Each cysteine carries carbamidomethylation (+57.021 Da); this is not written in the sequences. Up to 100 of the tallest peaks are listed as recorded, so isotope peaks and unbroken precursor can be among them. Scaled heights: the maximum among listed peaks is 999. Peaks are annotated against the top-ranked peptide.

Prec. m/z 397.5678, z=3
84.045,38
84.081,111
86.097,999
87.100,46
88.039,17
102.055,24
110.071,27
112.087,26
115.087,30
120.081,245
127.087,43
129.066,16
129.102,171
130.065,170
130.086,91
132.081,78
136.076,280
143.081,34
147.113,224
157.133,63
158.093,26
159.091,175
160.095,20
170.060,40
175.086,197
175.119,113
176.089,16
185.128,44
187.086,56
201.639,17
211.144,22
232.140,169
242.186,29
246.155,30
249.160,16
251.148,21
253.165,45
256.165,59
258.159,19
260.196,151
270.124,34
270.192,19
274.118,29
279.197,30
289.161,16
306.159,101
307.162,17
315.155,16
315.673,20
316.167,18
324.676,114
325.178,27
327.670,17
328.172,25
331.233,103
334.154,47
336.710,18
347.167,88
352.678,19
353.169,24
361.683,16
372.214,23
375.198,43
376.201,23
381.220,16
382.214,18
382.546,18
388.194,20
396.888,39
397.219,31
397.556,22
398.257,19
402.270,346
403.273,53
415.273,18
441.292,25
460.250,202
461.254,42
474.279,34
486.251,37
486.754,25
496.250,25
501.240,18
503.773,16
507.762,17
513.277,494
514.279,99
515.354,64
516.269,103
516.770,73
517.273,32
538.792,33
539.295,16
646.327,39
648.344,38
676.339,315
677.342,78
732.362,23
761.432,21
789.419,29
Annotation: [(84.081, "imm K-NH3"), (86.097, "imm L/I"), (87.100, "imm L/I M+1"), (88.039, "imm D"), (112.087, "imm R-NH3"), (115.087, "int AA-CO"), (127.087, "b(2)-NH3²⁺"), (129.066, "int AG"), (129.102, "y(1)-H2O"), (130.086, "y(1)-NH3"), (136.076, "imm Y"), (143.081, "int AA"), (147.113, "y(1)"), (157.133, "int LA-CO"), (185.128, "int LA"), (201.639, "y(4)²⁺"), (242.186, "y(2)-H2O"), (253.165, "b(2)-NH3"), (256.165, "int LAA"), (260.196, "y(2)"), (270.192, "b(2)"), (331.233, "y(3)"), (381.220, "b(4)-NH3"), (402.270, "y(4)"), (403.273, "y(4) M+1"), (496.250, "b(5)-NH3"), (513.277, "b(5)"), (514.279, "b(5) M+1"), (515.354, "y(5)"), (648.344, "a(6)"), (676.339, "b(6)"), (677.342, "b(6) M+1"), (761.432, "a(7)"), (789.419, "b(7)")]
Call: LRAGDYLAALK
Confidence in the match: 0.99
Lower-ranked matches: n/a
PTMs: none; Elemental formula: C54H91N15O15; Theoretical neutral mass: 1189.6819 Da; Mass error: -0.3 ppm; Share of listed intensity explained: 57%; Backbone bonds with an ion: 7 of 10; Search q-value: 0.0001; Neutral mass: 1189.682 Da; Order not shown by the fragments: L1-R2, A3-D5

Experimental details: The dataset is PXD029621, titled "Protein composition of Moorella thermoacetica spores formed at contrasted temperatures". The sample was prepared from Moorella thermoacetica ATCC 39073. Recorded for this sample: strain: ATCC 39073; material: spores; treatment: sporulation at 55 °C; medium: meat liver agar; extract: total spore protein extract. The digest was prepared with trypsin. Fragment spectra were generated by HCD and measured on Exactive Plus.